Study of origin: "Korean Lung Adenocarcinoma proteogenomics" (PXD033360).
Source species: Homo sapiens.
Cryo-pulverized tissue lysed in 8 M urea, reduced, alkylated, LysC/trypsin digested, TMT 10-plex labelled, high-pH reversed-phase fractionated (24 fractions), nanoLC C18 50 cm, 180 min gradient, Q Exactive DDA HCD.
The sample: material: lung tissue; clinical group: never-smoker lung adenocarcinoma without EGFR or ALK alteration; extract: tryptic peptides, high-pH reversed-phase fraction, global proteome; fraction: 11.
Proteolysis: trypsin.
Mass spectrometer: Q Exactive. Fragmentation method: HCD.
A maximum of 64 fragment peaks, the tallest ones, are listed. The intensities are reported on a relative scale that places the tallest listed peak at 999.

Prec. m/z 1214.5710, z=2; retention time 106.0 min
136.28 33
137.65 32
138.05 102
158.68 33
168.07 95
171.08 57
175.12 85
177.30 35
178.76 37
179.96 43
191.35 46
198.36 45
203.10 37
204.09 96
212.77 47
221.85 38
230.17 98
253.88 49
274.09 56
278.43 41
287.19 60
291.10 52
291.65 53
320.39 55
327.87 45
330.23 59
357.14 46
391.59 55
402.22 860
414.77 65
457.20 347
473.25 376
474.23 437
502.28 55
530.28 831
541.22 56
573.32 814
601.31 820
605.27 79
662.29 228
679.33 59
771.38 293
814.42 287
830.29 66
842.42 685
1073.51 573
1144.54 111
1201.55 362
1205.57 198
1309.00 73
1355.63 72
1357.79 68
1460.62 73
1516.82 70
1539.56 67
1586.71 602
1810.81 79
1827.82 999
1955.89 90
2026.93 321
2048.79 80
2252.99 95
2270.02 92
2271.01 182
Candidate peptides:
* [TMT6plex]-GDAGAP[Oxidation]GAP[Oxidation]GSQGAP[Oxidation]GLQGMP[Oxidation]GER, probability 75%
Observed mass: 2427.127 Da
Peak identities:
m/z 175.12: y1
m/z 474.23: y4
m/z 605.27: y5
m/z 662.29: y6
m/z 1073.51: y10
m/z 1144.54: y11
m/z 1201.55: y12
m/z 1586.71: y16
m/z 1827.82: y19
m/z 1955.89: y21
m/z 2026.93: y22
m/z 287.19: b1
m/z 402.22: b2
m/z 473.25: b3
m/z 530.28: b4
m/z 601.31: b5
m/z 771.38: b7
m/z 842.42: b8
m/z 1355.63: b14
m/z 457.20: y4-17
m/z 1810.81: y19-17
m/z 573.32: a5
m/z 814.42: a8
m/z 1205.57: parent-18(2+)
m/z 171.08: int. P[Oxidation]G
m/z 230.17: tag ion